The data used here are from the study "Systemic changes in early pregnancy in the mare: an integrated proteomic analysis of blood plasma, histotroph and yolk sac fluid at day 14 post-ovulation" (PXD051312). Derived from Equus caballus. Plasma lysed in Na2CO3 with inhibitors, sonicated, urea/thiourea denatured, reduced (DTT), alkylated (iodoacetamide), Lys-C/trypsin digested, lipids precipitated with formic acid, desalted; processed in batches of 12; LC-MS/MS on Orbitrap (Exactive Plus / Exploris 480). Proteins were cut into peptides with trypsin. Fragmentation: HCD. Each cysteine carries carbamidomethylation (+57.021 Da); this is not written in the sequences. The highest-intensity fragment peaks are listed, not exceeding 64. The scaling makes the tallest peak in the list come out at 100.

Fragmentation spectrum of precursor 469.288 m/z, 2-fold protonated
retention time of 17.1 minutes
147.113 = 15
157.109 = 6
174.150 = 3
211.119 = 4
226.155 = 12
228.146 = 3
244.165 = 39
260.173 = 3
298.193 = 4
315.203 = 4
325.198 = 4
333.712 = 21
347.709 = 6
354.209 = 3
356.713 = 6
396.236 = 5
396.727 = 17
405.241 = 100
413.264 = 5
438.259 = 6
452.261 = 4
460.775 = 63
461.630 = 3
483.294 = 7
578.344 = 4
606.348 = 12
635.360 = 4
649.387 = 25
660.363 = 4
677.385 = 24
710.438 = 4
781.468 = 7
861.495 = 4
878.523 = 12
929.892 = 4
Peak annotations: y1 +K at 147.11, y2 +P at 244.17, y3 +A at 315.20, y5 +PA at 483.29, y7 +AR at 710.44, y8 +A at 781.47, b2 +RA at 228.15, b7(2+) at 347.71, b8(2+) +P at 396.24, y2-H2O at 226.16, b2-NH3 at 211.12, b4-NH3 at 438.26, b6-NH3 at 606.35, b7-NH3 at 677.39, parent-NH3(2+) at 460.78, internal-ARP at 325.20
Ranking:
1) RAARPAAPK (99%)
Modified residues: none; Calculated monoisotopic mass: 936.5617 Da; Bonds covered: 6 of 8; Protein: Protein RCC2 (RCC2, A0A3Q2GWN1); Location: 68-76; Species: Equus caballus; Order taken from the database: A3-R4, P5-A6